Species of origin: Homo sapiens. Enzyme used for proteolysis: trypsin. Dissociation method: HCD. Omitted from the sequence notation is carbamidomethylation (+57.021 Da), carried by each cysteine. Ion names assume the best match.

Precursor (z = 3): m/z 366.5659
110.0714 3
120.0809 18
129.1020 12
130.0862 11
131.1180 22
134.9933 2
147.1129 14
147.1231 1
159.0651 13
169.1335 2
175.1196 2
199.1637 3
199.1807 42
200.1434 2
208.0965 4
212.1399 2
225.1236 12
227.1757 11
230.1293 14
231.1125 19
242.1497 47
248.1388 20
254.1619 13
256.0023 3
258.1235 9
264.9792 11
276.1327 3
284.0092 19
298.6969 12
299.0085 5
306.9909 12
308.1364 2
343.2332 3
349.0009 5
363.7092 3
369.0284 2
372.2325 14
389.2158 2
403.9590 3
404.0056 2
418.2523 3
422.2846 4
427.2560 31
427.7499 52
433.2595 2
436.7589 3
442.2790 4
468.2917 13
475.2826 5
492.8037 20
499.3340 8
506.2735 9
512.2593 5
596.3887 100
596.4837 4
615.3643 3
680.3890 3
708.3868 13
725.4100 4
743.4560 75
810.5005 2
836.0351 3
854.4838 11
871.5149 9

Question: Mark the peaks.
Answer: 120.0809 is Imm-F; 129.1020 is y1-H2O; 130.0862 is y1-NH3; 147.1129 is y1; 199.1807 is a2; 227.1757 is b2; 242.1497 is int. LQ; 248.1388 is int. QF-CO; 254.1619 is int. PR; 276.1327 is int. QF; 298.6969 is y5^2; 343.2332 is y3; 372.2325 is y6^2; 389.2158 is int. LQF; 427.7499 is y7-NH3^2; 492.8037 is y8^2; 499.3340 is y4; 596.3887 is y5; 743.4560 is y6; 854.4838 is y7-NH3; 871.5149 is y7

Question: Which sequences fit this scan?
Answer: ILQFPRPVK - 0.99

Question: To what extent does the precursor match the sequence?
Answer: Expected m/z 366.5658; deviation +0.2 ppm.

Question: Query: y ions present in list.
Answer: y1, y3, y4, y5, y6, y7 and y8.

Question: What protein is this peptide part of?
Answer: Mitogen-activated protein kinase kinase kinase 2 (MAP3K2, Q9Y2U5), residues 56 to 64.